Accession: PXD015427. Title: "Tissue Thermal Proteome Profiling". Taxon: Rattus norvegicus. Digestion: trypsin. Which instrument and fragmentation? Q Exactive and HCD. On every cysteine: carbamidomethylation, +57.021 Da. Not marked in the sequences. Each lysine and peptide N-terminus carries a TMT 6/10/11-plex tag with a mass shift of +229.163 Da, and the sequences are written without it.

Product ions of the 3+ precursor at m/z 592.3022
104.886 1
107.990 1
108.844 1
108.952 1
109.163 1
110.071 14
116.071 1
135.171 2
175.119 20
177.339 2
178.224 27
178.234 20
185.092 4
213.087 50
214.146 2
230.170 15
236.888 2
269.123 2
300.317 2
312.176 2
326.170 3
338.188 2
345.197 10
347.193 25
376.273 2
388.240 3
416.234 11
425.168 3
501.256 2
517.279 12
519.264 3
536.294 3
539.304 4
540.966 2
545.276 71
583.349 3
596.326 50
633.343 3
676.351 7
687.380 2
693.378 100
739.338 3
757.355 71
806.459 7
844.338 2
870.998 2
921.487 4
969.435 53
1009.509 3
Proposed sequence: DAEPDPDLPGGGLHR
Match confidence: near certain
PTMs: only the fixed ones; Molecular formula: C73[13C]4H120N21[15N]O26; Calculated monoisotopic mass: 1773.8849 Da; Bond coverage: 11 of 14; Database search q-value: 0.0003; Order taken from the database: P4-D5, G11-L13
Assignments:
H immonium	110.071
y1	175.119
int(PD-28)	185.092
int(PD)	213.087
cleaved tag	230.170
int(PGGG)	269.123
y2	312.176
int(PDL)	326.170
b1	345.197
y7^2	347.193
a2	388.240
b2	416.234
int(PDPD)	425.168
y10-17^2	501.256
a3	517.279
int(PGGGLH)	519.264
y5	539.304
b3	545.276
y6	596.326
y7-17	676.351
y7	693.378
b5-18	739.338
b5	757.355
y8	806.459
y9	921.487
b7	969.435